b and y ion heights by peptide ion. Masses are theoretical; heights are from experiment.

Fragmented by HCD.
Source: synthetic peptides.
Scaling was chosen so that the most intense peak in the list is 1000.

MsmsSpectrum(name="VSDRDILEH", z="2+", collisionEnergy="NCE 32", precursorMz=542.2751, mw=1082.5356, Mz=[156.077, 187.108, 285.119, 287.135, 391.711, 398.203, 449.225, 458.236, 492.741, 511.287, 573.263, 686.347, 782.416, 799.431, 897.442, 928.473, 984.474], rel_int=[1000, 9, 133, 11, 45, 37, 10, 14, 38, 21, 107, 129, 12, 262, 18, 714, 50], assignment=["y1", "b2", "y2", "b5++", "y6++", "y3", "y7++", "b4", "y8++", "y4", "b5", "b6", "y6", "b7", "y7", "b8", "y8"])

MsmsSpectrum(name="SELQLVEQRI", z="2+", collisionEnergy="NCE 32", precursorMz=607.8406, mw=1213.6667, Mz=[132.102, 217.082, 330.166, 416.262, 458.225, 545.304, 644.373, 757.457, 885.515, 998.599], rel_int=[72, 893, 229, 266, 133, 488, 871, 1000, 594, 207], assignment=["y1", "b2", "b3", "y3", "b4", "y4", "y5", "y6", "y7", "y8"])

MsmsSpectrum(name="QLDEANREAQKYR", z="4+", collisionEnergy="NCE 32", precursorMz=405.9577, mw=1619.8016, Mz=[169.595, 175.119, 233.642, 297.672, 333.190, 338.182, 355.525, 379.204, 414.204, 422.218, 428.549, 460.560, 466.277, 475.762, 514.244, 532.783, 568.302, 594.336, 632.823, 642.321, 665.373, 690.337, 794.416], rel_int=[8, 261, 44, 12, 70, 549, 33, 142, 10, 54, 17, 192, 366, 86, 58, 325, 1000, 125, 268, 20, 64, 275, 52], assignment=["y2++", "y1", "y3++", "y4++", "y5++", "y2", "y8+++", "y9+++", "b7++", "y10+++", "b11+++", "y11+++", "y3", "y7++", "b9++", "y8++", "y9++", "y4", "y10++", "b11++", "y5", "y11++", "y6"])

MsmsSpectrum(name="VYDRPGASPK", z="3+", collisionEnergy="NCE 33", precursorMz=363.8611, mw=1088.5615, Mz=[147.113, 244.166, 331.198, 356.709, 402.235, 414.222, 459.256, 495.754, 712.410, 827.437], rel_int=[536, 1000, 132, 223, 98, 304, 50, 532, 42, 66], assignment=["y1", "y2", "y3", "y7++", "y4", "y8++", "y5", "y9++", "y7", "y8"])

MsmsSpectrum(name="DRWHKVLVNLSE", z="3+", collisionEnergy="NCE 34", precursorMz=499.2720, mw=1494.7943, Mz=[148.060, 235.092, 272.135, 298.140, 348.177, 362.188, 411.722, 458.215, 468.264, 517.798, 574.820, 595.274, 631.362, 674.878, 723.369, 822.437, 935.521, 1034.589, 1148.632], rel_int=[1000, 691, 46, 32, 14, 167, 177, 32, 224, 236, 645, 294, 254, 47, 58, 52, 29, 14, 6], assignment=["y1", "y2", "b2", "b4++", "y3", "b5++", "b6++", "b3", "b7++", "b8++", "b9++", "b4", "b10++", "b11++", "b5", "b6", "b7", "b8", "b9"])

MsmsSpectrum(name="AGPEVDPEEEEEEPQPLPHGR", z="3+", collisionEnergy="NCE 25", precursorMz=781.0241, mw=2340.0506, Mz=[175.119, 226.119, 232.140, 233.630, 338.698, 355.161, 451.254, 454.230, 466.252, 569.257, 580.296, 666.309, 676.389, 886.908, 901.500, 944.421, 993.956, 1058.477, 1107.003, 1440.565], rel_int=[175, 382, 82, 113, 202, 236, 970, 180, 529, 241, 74, 83, 1000, 869, 520, 783, 319, 212, 123, 165], assignment=["y1", "b3", "y2", "y4++", "y6++", "b4", "y8++", "b5", "y4", "b6", "y10++", "b7", "y6", "y15++", "y8", "y16++", "y17++", "y18++", "y19++", "b13"])

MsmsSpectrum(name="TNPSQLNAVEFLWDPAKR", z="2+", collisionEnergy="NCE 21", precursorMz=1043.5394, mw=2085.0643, Mz=[175.119, 471.304, 586.331, 826.405, 885.494, 925.474, 935.994, 1054.516, 1161.605, 1314.669, 1558.838, 1615.775], rel_int=[204, 884, 127, 100, 129, 108, 1000, 116, 148, 171, 140, 305], assignment=["y1", "y4", "y5", "b8", "y7", "b9", "y16++", "b10", "y9", "b12", "y13", "b14"])